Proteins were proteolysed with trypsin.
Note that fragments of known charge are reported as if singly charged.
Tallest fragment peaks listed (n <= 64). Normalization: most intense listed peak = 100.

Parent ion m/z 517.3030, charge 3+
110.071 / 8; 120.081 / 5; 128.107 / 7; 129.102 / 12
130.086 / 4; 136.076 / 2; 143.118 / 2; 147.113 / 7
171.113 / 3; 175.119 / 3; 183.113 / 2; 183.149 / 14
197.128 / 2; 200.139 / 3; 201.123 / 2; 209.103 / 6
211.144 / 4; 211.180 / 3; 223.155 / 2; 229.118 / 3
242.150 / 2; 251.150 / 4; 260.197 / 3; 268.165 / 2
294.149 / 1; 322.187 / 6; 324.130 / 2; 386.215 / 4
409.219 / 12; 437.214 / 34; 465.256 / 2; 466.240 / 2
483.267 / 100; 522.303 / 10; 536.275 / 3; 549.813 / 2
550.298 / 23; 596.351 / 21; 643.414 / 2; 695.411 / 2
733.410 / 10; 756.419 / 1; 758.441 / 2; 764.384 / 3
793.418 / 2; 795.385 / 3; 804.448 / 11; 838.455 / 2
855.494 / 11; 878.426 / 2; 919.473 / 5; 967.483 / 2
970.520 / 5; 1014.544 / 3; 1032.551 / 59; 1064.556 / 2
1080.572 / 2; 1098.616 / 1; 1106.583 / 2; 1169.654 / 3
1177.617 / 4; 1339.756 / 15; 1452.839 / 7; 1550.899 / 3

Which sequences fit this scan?
- PLGLAKDPDQAAILK (confidence 0.99)

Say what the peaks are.
147.113: y1
260.197: y2
643.414: y6
758.441: y7
855.494: y8
970.520: y9
1098.616: y10
549.813: y10++
1169.654: y11
1339.756: y13
1452.839: y14
211.144: b2
268.165: b3
695.411: b7
1106.583: b11
1177.617: b12
129.102: y1-H2O
130.086: y1-NH3
183.149: a2

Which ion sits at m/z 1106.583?
What appears at m/z 1106.583 is b11, namely the first 11 residues (PLGLAKDPDQA), charge 1+.